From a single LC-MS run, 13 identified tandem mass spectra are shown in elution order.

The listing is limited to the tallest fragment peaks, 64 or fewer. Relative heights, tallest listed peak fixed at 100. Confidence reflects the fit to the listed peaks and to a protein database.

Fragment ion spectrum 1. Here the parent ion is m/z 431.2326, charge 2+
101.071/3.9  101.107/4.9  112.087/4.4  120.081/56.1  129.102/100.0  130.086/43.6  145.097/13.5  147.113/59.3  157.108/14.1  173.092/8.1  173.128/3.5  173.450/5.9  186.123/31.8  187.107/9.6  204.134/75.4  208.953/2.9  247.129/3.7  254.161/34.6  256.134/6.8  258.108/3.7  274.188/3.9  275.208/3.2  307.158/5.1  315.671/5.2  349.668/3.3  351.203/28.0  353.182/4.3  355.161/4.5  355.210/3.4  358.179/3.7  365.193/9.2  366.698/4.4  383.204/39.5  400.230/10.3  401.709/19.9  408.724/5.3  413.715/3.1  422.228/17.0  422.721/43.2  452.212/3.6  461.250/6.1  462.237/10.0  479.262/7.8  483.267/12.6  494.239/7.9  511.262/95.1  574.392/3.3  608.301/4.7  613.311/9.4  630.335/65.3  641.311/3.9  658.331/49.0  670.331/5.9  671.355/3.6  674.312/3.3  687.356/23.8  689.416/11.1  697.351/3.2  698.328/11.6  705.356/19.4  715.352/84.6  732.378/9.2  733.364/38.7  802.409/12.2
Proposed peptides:
#1 RPEQFGK 99%
Marked peaks: 101.071 (immonium Q) | 101.107 (immonium K) | 112.087 (immonium R-17) | 120.081 (immonium F) | 129.102 (y1-18) | 130.086 (y1-17) | 147.113 (y1) | 186.123 (y2-18) | 187.107 (y2-17) | 204.134 (y2) | 247.129 (b4-18^2) | 254.161 (b2) | 256.134 (b4^2) | 258.108 (int. EQ) | 349.668 (b6-17^2) | 351.203 (y3) | 353.182 (y6^2) | 355.161 (int. PEQ) | 355.210 (a3) | 358.179 (b6^2) | 365.193 (b3-18) | 383.204 (b3) | 422.228 (p-18^2) | 422.721 (p-17^2) | 461.250 (y4-18) | 462.237 (y4-17) | 479.262 (y4) | 483.267 (a4) | 494.239 (b4-17) | 511.262 (b4) | 608.301 (y5) | 630.335 (a5) | 658.331 (b5) | 687.356 (a6) | 698.328 (b6-17) | 705.356 (y6) | 715.352 (b6)

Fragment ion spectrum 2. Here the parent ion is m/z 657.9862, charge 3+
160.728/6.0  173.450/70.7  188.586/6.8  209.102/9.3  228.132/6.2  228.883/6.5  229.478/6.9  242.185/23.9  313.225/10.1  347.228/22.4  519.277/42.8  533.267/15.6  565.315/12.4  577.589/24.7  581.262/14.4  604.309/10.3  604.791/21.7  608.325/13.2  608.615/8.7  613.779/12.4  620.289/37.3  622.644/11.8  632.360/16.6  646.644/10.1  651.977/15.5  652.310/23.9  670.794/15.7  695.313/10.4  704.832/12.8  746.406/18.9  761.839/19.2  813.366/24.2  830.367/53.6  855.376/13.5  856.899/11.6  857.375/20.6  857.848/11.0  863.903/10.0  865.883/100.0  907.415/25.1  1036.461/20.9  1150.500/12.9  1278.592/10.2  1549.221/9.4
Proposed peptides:
#1 LKAHDEKNEC[+58.0055]NIGDTVK 90%
Marked peaks: 209.102 (int. AH) | 228.132 (int. NI) | 242.185 (b2) | 313.225 (b3) | 347.228 (y3) | 519.277 (y5) | 533.267 (b9^2) | 565.315 (b5) | 577.589 (y15^3) | 613.779 (b10^2) | 620.289 (y16^3) | 632.360 (y6) | 651.977 (p-18^3) | 652.310 (p-17^3) | 670.794 (b11^2) | 695.313 (y12-18^2) | 746.406 (y7) | 761.839 (y13^2) | 813.366 (b14^2) | 830.367 (y14^2) | 855.376 (b15-17^2) | 857.375 (y15-17^2) | 863.903 (b15^2) | 865.883 (y15^2) | 907.415 (y8) | 1036.461 (y9) | 1150.500 (y10) | 1278.592 (y11)

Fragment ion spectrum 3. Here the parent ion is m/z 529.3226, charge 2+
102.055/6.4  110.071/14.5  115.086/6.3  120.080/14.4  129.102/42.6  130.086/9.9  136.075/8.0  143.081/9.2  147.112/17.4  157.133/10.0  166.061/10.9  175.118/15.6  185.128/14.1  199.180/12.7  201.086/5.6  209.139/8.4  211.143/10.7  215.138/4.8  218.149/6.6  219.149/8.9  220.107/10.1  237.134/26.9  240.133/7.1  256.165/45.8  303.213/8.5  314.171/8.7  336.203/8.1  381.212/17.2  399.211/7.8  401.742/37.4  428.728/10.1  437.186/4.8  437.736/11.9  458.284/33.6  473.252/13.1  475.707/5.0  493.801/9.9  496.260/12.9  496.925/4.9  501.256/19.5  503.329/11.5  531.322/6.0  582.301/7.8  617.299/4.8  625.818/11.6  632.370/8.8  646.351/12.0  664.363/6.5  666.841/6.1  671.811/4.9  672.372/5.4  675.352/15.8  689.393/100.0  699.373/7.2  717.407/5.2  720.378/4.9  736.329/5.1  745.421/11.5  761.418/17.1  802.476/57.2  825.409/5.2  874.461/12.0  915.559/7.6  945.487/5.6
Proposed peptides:
#1 AAIIGESIKR 99%
Marked peaks: 102.055 (immonium E) | 115.086 (a2) | 143.081 (b2) | 157.133 (int. AI-28) | 175.118 (y1) | 185.128 (int. AI) | 256.165 (b3) | 303.213 (y2) | 401.742 (y7^2) | 458.284 (y8^2) | 493.801 (y9^2) | 503.329 (y4) | 632.370 (y5) | 672.372 (y6-17) | 689.393 (y6) | 802.476 (y7) | 915.559 (y8)
Apparently also in the isolation window: VHVHTNHPGLAFEK [z=3] - 147.112 (y1) | 237.134 (b2) | 336.203 (b3) | 664.363 (y6) | 761.418 (y7) | 825.409 (b7)

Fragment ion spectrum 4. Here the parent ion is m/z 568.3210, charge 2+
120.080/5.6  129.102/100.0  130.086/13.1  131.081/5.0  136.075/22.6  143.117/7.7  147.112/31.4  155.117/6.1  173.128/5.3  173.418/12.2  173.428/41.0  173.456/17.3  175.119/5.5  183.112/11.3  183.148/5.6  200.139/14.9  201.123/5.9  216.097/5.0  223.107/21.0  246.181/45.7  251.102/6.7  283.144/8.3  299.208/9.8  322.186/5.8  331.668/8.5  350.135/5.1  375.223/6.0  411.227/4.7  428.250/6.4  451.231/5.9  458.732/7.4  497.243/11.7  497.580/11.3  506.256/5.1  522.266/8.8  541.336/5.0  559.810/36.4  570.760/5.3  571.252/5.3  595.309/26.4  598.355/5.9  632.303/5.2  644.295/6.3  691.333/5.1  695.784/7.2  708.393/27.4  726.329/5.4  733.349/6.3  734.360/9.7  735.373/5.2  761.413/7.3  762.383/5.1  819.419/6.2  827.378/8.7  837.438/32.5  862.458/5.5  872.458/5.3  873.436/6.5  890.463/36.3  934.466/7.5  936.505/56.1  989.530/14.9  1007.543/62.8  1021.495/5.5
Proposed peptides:
#1 KAVELGYEVK 99%
Marked peaks: 129.102 (y1-18) | 130.086 (y1-17) | 136.075 (immonium Y) | 147.112 (y1) | 183.112 (b2-17) | 200.139 (b2) | 246.181 (y2) | 299.208 (b3) | 350.135 (int. GYE) | 375.223 (y3) | 411.227 (b4-17) | 428.250 (b4) | 541.336 (b5) | 559.810 (p-17^2) | 595.309 (y5) | 598.355 (b6) | 708.393 (y6) | 761.413 (b7) | 819.419 (y7-18) | 837.438 (y7) | 872.458 (b8-18) | 873.436 (b8-17) | 890.463 (b8) | 936.505 (y8) | 989.530 (b9) | 1007.543 (y9)

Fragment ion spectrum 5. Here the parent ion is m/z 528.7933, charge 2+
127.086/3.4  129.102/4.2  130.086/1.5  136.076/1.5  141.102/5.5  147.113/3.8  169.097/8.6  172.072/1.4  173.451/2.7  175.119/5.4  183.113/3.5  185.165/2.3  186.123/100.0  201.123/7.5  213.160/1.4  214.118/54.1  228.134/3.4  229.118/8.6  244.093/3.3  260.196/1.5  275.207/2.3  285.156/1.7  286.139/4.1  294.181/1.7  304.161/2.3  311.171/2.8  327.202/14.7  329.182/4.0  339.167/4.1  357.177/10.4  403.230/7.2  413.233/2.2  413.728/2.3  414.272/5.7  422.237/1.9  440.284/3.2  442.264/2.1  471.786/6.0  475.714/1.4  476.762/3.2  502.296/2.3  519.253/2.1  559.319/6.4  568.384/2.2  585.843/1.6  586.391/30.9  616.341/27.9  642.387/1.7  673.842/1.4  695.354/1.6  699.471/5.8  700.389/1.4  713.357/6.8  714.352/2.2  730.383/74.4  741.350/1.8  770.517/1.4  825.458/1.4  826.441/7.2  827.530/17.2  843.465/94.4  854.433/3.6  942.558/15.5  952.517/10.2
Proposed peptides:
#1 NVINGGVVER 99%
Marked peaks: 172.072 (int. NG) | 175.119 (y1) | 185.165 (int. VI-28) | 186.123 (a2) | 213.160 (int. VI) | 214.118 (b2) | 228.134 (int. IN) | 285.156 (int. ING) | 304.161 (y2) | 327.202 (b3) | 403.230 (y3) | 413.233 (y8-18^2) | 413.728 (y8-17^2) | 422.237 (y8^2) | 502.296 (y4) | 559.319 (y5) | 616.341 (y6) | 713.357 (y7-17) | 730.383 (y7) | 825.458 (y8-18) | 826.441 (y8-17) | 843.465 (y8)
Apparently also in the isolation window: IDGAIPTIKK [z=2] - 147.113 (y1) | 229.118 (b2) | 275.207 (y2) | 286.139 (b3) | 357.177 (b4) | 586.391 (y5) | 699.471 (y6) | 770.517 (y7) | 827.530 (y8) | 942.558 (y9)

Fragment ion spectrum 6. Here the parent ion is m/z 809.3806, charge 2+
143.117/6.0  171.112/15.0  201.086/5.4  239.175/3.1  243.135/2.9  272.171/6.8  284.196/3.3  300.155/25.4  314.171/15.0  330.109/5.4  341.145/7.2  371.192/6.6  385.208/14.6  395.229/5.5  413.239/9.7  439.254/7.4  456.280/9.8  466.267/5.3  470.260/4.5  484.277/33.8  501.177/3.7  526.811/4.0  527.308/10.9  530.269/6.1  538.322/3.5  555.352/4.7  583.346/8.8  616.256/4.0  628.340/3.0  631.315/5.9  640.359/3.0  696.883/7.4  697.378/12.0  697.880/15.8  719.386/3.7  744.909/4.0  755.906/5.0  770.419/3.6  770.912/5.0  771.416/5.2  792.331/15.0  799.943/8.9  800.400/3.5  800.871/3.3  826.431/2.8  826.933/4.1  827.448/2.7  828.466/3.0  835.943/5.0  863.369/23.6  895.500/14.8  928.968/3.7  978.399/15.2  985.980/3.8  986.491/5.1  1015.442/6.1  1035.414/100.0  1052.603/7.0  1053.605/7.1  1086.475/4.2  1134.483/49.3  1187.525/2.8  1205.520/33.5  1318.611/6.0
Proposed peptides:
#1 VAELAVGDAC[+58.0055]TGSNPR 90%
Marked peaks: 143.117 (a2) | 171.112 (b2) | 201.086 (int. AE) | 243.135 (int. EL) | 272.171 (y2) | 284.196 (int. LAV) | 300.155 (b3) | 314.171 (int. AEL) | 385.208 (int. AELA) | 395.229 (b4-18) | 413.239 (b4) | 456.280 (a5) | 466.267 (b5-18) | 484.277 (b5) | 530.269 (y5) | 555.352 (a6) | 583.346 (b6) | 631.315 (y6) | 792.331 (y7) | 800.871 (p-17^2) | 826.431 (b9) | 863.369 (y8) | 978.399 (y9) | 1035.414 (y10) | 1134.483 (y11) | 1205.520 (y12) | 1318.611 (y13)

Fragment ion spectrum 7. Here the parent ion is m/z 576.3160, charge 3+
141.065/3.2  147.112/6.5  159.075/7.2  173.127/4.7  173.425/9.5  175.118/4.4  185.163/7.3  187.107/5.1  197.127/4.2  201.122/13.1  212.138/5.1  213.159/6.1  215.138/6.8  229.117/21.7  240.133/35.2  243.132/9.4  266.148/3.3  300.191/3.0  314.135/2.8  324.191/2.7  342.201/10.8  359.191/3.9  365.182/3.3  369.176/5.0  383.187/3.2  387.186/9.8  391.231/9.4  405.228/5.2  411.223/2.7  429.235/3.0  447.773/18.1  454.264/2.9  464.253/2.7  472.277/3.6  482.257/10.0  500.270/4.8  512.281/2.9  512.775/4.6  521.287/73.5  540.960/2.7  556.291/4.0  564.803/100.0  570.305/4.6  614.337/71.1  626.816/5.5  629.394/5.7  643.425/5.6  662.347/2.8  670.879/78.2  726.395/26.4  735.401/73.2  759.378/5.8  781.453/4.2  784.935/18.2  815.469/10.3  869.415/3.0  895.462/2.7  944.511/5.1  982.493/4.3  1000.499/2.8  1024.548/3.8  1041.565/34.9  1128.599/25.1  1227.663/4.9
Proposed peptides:
#1 GTVELVSPEGDRINLK 99%
Marked peaks: 141.065 (b2-18) | 147.112 (y1) | 159.075 (b2) | 173.127 (int. TV-28) | 185.163 (int. LV-28) | 187.107 (int. VS) | 201.122 (int. TV) | 213.159 (int. LV) | 215.138 (int. EL-28) | 229.117 (int. VE) | 240.133 (b3-18) | 243.132 (int. EL) | 300.191 (int. LVS) | 314.135 (int. SPE) | 324.191 (int. VEL-18) | 342.201 (int. VEL) | 359.191 (a4) | 369.176 (b4-18) | 387.186 (b4) | 429.235 (int. ELVS) | 464.253 (y8-17^2) | 472.277 (a5) | 482.257 (b5-18) | 500.270 (b5) | 512.281 (y9-18^2) | 512.775 (y9-17^2) | 521.287 (y9^2) | 556.291 (y10-17^2) | 564.803 (y10^2) | 570.305 (p-18^3) | 614.337 (y11^2) | 643.425 (y5) | 670.879 (y12^2) | 726.395 (y13-18^2) | 735.401 (y13^2) | 784.935 (y14^2) | 815.469 (y7) | 944.511 (y8) | 1024.548 (y9-17) | 1041.565 (y9) | 1128.599 (y10) | 1227.663 (y11)

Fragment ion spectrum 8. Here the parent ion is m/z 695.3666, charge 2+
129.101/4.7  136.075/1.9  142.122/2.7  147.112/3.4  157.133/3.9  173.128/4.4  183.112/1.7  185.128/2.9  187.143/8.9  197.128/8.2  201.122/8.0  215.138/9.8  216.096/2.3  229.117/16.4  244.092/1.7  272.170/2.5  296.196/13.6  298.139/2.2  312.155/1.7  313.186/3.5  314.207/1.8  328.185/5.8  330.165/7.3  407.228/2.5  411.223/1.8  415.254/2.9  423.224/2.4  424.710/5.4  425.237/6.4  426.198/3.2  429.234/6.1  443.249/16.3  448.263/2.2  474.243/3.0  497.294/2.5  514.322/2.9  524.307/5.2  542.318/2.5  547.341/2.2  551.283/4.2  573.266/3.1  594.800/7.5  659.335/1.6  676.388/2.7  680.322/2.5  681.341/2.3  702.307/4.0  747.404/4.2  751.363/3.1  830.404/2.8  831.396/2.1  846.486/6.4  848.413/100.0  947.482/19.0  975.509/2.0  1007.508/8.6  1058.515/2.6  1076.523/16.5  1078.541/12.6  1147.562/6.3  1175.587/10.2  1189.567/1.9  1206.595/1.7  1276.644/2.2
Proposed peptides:
#1 LTVEVPAEQFEK 99%
Marked peaks: 129.101 (y1-18) | 147.112 (y1) | 173.128 (int. TV-28) | 183.112 (int. TV-18) | 187.143 (a2) | 197.128 (b2-18) | 201.122 (int. TV) | 215.138 (b2) | 229.117 (int. VE) | 296.196 (b3-18) | 298.139 (int. PAE) | 312.155 (int. TVE-18) | 314.207 (b3) | 328.185 (int. VEV) | 330.165 (int. TVE) | 415.254 (a4) | 423.224 (y3) | 424.710 (y7^2) | 425.237 (b4-18) | 426.198 (int. PAEQ) | 429.234 (int. TVEV) | 443.249 (b4) | 474.243 (y8^2) | 514.322 (a5) | 524.307 (b5-18) | 542.318 (b5) | 551.283 (y4) | 573.266 (int. PAEQF) | 680.322 (y5) | 702.307 (int. PAEQFE) | 751.363 (y6) | 830.404 (y7-18) | 831.396 (y7-17) | 848.413 (y7) | 947.482 (y8) | 1058.515 (y9-18) | 1076.523 (y9) | 1175.587 (y10) | 1276.644 (y11)

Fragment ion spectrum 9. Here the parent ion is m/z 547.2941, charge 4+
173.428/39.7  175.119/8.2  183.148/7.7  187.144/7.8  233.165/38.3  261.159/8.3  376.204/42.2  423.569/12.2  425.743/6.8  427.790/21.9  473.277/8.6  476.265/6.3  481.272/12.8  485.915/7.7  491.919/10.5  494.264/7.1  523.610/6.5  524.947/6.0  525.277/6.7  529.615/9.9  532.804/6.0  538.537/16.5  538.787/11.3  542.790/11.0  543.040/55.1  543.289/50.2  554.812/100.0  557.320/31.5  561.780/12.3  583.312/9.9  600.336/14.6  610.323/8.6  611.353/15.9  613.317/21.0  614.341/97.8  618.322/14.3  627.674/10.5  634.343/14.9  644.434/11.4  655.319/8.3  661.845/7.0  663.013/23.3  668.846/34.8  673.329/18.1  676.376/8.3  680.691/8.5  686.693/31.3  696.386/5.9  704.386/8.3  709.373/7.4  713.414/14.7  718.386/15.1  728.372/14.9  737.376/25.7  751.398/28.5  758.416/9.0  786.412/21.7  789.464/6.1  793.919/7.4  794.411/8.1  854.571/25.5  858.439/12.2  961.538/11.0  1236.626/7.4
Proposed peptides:
#1 KASALEIHTLC[+58.0055]PLHGPVWR 90%
Marked peaks: 175.119 (y1) | 376.204 (y6^2) | 425.743 (b8^2) | 476.265 (b9^2) | 481.272 (y8^2) | 491.919 (y12^3) | 524.947 (b14^3) | 525.277 (b14^3 M+1) | 529.615 (y13^3) | 532.804 (b10^2) | 542.790 (p-18^4) | 543.040 (p-17^4) | 543.289 (p-17^4 M+1) | 557.320 (y4) | 561.780 (y9^2) | 583.312 (b6-17) | 600.336 (b6) | 610.323 (y15^3) | 613.317 (b11^2) | 614.341 (y5) | 618.322 (y10^2) | 661.845 (b12^2) | 663.013 (y17^3) | 668.846 (y11^2) | 686.693 (y18^3) | 709.373 (b13-18^2) | 713.414 (b7) | 718.386 (b13^2) | 728.372 (y12-18^2) | 737.376 (y12^2) | 751.398 (y6) | 793.919 (y13^2) | 858.439 (y14^2) | 961.538 (y8)

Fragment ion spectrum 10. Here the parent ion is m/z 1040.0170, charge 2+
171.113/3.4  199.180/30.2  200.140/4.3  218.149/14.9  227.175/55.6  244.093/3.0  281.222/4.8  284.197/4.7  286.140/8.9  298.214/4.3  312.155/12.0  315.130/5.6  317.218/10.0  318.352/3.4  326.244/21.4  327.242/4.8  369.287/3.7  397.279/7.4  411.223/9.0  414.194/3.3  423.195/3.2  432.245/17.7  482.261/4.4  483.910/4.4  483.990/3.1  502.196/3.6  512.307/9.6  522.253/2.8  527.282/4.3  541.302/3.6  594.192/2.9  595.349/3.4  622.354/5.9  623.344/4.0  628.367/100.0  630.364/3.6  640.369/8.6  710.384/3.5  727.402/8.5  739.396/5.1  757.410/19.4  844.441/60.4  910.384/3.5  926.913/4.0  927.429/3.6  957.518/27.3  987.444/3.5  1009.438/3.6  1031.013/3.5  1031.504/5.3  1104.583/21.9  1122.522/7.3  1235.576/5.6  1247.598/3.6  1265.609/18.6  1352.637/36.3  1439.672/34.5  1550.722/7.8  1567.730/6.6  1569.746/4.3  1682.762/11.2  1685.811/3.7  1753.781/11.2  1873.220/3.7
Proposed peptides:
#1 LLVADQSSC[+58.0055]FLSEPVDVAK 90%
Marked peaks: 171.113 (int. VA) | 199.180 (a2) | 200.140 (y2-18) | 218.149 (y2) | 227.175 (b2) | 244.093 (int. DQ) | 284.197 (int. LVA) | 286.140 (int. VAD) | 312.155 (int. PVD) | 315.130 (int. ADQ) | 317.218 (y3) | 326.244 (b3) | 369.287 (a4) | 397.279 (b4) | 411.223 (int. PVDV) | 432.245 (y4) | 482.261 (int. PVDVA) | 512.307 (b5) | 622.354 (b6-18) | 623.344 (b6-17) | 628.367 (y6) | 640.369 (b6) | 727.402 (b7) | 739.396 (y7-18) | 757.410 (y7) | 844.441 (y8) | 957.518 (y9) | 1031.013 (p-18^2) | 1031.504 (p-17^2) | 1104.583 (y10) | 1122.522 (b10) | 1247.598 (y11-18) | 1265.609 (y11) | 1352.637 (y12) | 1439.672 (y13) | 1567.730 (y14) | 1682.762 (y15) | 1753.781 (y16)

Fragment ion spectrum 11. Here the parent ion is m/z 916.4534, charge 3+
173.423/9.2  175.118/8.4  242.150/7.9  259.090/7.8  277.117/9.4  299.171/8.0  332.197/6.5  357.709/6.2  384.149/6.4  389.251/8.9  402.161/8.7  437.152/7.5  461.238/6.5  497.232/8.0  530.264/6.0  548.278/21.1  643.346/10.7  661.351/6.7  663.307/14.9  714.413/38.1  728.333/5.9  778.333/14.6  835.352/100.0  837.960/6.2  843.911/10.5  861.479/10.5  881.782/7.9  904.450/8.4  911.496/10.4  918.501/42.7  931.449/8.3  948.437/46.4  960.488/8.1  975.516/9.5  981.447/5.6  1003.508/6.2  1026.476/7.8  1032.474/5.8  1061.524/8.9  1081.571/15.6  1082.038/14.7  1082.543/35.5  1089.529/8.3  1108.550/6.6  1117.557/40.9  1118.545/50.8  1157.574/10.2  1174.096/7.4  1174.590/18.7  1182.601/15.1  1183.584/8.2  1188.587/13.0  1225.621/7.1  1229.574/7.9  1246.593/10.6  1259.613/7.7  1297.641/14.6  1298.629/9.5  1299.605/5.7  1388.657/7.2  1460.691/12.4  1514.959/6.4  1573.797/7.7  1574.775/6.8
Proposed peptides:
#1 ALFESIGGEGQVAELQGLLGDDSATNR 99%
Marked peaks: 175.118 (y1) | 242.150 (int. LQ) | 277.117 (int. FE) | 299.171 (int. QVA) | 332.197 (b3) | 461.238 (b4) | 530.264 (b5-18) | 548.278 (b5) | 643.346 (b6-18) | 661.351 (b6) | 663.307 (y6) | 778.333 (y7) | 835.352 (y8) | 904.450 (b9) | 948.437 (y9) | 1061.524 (y10) | 1089.529 (b11) | 1118.545 (y11) | 1188.587 (b12) | 1229.574 (y12-17) | 1246.593 (y12) | 1259.613 (b13) | 1388.657 (b14)
Apparently also in the isolation window: GENTLAGADAFKLYDTYGFPLDLTR [z=3] - 389.251 (y3) | 402.161 (b4) | 714.413 (y6) | 861.479 (y7) | 918.501 (y8) | 1081.571 (y9) | 1297.641 (y11) | 1573.797 (y13)

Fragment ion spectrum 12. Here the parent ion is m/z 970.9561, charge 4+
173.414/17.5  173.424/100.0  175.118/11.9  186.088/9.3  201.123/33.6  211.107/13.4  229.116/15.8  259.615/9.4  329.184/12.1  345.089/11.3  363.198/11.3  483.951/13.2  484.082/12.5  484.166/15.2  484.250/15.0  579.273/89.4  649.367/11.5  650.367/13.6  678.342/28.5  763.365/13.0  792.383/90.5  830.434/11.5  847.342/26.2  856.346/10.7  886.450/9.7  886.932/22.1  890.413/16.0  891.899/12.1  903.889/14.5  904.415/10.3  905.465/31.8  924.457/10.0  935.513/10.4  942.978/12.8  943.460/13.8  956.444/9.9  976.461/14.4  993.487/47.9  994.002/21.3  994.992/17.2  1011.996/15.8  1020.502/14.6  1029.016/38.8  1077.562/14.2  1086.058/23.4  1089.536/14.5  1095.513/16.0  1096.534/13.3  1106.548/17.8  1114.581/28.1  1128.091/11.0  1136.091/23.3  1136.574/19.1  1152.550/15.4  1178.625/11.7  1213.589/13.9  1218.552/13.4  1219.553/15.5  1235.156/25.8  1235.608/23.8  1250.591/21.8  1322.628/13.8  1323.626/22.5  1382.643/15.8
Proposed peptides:
#1 EVFDGKSPDDFDEETLATINKFFENSLNVSETSR 99%
Marked peaks: 175.118 (y1) | 201.123 (a2) | 211.107 (b2-18) | 229.116 (b2) | 329.184 (int. TIN) | 363.198 (y3) | 579.273 (y5) | 678.342 (y6) | 763.365 (b7) | 792.383 (y7) | 847.342 (b15-18^2) | 856.346 (b15^2) | 886.450 (y15^2) | 903.889 (b16-18^2) | 905.465 (y8) | 942.978 (y16^2) | 993.487 (y17^2) | 1020.502 (y18-17^2) | 1029.016 (y18^2) | 1089.536 (y10-17) | 1106.548 (y10) | 1136.091 (y20^2) | 1218.552 (y11-17) | 1219.553 (y11-17 M+1) | 1235.608 (y11) | 1322.628 (y23^2) | 1323.626 (b23^2) | 1382.643 (y12)

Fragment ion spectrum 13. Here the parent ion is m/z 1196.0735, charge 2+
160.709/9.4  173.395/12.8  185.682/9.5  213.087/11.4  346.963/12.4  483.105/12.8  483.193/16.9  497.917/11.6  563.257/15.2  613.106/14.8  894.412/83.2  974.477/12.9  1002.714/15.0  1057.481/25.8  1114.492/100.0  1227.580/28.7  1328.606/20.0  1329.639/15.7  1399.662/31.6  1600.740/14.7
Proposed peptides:
#1 LAAC[+58.0055]FLDSLATLGYPAYGC[+58.0055]GIR 90%
Marked peaks: 563.257 (y5) | 894.412 (y8) | 1057.481 (y9) | 1114.492 (y10) | 1227.580 (y11) | 1399.662 (y13)

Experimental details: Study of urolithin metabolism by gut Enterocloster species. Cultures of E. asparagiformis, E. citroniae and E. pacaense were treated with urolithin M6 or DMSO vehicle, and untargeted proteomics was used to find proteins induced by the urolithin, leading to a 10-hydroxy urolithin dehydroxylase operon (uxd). Sample conditions: material: cell lysate; treatment: vehicle (DMSO); time: 4 h. The digesting enzyme was trypsin. Mass spectrometer used: Orbitrap Fusion.